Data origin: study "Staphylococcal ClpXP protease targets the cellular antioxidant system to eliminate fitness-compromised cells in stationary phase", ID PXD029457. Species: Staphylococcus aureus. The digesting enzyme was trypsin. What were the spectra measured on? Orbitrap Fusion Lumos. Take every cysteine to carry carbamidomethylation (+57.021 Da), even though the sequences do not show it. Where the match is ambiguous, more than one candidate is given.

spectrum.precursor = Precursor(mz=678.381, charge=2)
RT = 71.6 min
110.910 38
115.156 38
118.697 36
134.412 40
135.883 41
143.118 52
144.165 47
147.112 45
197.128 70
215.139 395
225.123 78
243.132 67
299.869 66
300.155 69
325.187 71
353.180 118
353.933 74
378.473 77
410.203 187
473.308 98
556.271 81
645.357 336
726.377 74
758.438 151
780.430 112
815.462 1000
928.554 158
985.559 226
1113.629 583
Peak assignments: {"147.11": "y1", "215.14": "a2", "225.12": "b2-H2O", "243.13": "b2", "300.16": "b3", "353.18": "b4-H2O", "410.20": "b5-H2O", "473.31": "y4", "645.36": "y6", "758.44": "y7", "815.46": "y8", "928.55": "y9", "985.56": "y10", "1113.63": "y12"}
Possible identities:
- EIGAGIGIGDNVLK (99%)
Bonds covered: 9 of 13; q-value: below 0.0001; Neutral mass: 1354.747 Da